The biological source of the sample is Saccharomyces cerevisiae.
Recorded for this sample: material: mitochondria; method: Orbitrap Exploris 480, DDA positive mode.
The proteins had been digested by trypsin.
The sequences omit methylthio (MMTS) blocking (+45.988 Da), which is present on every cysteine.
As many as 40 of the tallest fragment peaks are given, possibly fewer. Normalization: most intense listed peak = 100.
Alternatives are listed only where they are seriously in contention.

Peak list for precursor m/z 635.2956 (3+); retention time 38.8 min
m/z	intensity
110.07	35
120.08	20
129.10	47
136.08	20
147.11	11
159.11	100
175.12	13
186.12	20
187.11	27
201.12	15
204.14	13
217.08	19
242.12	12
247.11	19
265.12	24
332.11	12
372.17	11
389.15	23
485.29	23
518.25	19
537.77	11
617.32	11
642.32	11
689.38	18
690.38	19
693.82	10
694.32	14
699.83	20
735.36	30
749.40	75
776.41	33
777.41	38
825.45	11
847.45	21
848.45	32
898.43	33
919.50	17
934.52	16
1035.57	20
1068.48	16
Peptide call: EYNVDCVTGKPQVSYR (high)
Modifications: only the fixed ones
Calculated mass: 1902.8604 Da
Mass error: +2.4 ppm
Intensity explained: 24%
Protein match: Elongation factor G, mitochondrial (MEF1, P25039)
Location: 531-546
Protein's organism: Saccharomyces cerevisiae
Order taken from the database: E1-V4, C6-V7, G9-K10, P11-Y15
Peak labels: 175.12 y_1 +R; 749.40 y_6; 934.52 y_8 +GK; 1035.57 y_9 +T; 642.32 y_11++ +CV; 699.83 y_12++ +D; 389.15 b_3-H2O; 265.12 a_2; 136.08 immonium Y